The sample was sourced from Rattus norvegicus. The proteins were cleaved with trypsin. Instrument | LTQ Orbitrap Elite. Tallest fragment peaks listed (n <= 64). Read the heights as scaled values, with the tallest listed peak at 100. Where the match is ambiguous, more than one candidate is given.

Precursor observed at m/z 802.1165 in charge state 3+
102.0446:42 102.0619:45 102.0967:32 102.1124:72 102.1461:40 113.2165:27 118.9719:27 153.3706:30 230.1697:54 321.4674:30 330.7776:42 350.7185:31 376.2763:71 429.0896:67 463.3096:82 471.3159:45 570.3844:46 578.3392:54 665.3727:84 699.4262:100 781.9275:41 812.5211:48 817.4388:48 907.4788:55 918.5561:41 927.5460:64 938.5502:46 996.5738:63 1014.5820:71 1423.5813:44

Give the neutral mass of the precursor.
From (m/z − 1.00728) × 3 we get 2403.328 Da.

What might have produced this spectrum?
[TMT6plex]-LQVELDSVTGLLNQSDSK[TMT6plex]
Match probability: 0.99
Lower-ranked matches: nothing close

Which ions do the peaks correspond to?
230.1697  tag ion
376.2763  y1
463.3096  y2
471.3159  b2
570.3844  b3
578.3392  y3
665.3727  y4
699.4262  b4
812.5211  b5
907.4788  y6
927.5460  b6
996.5738  b7-H2O
1014.5820  b7

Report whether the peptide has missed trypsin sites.
No, none.